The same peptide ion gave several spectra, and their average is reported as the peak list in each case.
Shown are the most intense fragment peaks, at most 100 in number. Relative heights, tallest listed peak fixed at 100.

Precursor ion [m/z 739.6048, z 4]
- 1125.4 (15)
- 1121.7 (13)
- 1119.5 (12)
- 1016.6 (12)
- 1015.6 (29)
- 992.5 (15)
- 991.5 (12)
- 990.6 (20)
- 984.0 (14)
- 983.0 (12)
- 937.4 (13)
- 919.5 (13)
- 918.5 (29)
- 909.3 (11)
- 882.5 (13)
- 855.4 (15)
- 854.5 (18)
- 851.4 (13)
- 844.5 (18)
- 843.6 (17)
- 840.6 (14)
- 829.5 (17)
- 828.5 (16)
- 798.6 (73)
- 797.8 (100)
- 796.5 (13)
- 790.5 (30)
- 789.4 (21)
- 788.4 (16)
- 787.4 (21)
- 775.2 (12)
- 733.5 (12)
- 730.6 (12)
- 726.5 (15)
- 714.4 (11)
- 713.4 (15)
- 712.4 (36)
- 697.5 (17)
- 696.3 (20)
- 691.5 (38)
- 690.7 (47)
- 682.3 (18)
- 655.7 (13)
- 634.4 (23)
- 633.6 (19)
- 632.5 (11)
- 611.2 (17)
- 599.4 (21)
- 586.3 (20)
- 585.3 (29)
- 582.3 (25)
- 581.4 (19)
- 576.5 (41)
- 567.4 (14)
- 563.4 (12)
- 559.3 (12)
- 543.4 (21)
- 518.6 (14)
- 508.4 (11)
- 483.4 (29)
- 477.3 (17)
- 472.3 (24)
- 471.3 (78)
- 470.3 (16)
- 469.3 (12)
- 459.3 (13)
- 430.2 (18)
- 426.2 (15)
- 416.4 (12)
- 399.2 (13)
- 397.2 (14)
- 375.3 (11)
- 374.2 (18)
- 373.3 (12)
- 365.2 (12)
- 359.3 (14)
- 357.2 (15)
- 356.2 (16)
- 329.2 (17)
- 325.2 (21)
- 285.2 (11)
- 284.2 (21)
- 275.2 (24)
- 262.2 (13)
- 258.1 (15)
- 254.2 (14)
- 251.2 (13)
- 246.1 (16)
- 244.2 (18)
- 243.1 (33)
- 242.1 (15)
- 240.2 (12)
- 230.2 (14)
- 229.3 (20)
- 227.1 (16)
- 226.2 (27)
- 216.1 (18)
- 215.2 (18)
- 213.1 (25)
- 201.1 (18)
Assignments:
275.2,y3 +GAK
374.2,y4 +V
471.3,y5 +P
599.4,y6 +Q
712.4,y7 +I
843.6,y8 +M
990.6,y9 +F
1119.5,y10 +E
246.1,b2 +MN
359.3,b3 +I
576.5,b11²⁺
201.1,y2-NH3
356.2,y4-H2O
581.4,y6-H2O
582.3,y6-NH3
682.3,b7-H2O or b13-H2O²⁺
713.4,y7 isotope
991.5,y9 isotope
Rank 1: MNIINGGEHADN(deam)NVDIQEFMIQPVGAK
Probability: 40%
Could also be: MNIINGGEHADNN(deam)VDIQEFMIQPVGAK - 40%; MNIIN(deam)GGEHADNNVDIQEFMIQPVGAK - 15%
Protein match: Enolase (eno, P0A6P9)
Taxon: Escherichia coli

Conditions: The sample comes from Escherichia coli. Precursor fragmentation: HCD. Fragment tolerance: 0.5 m/z.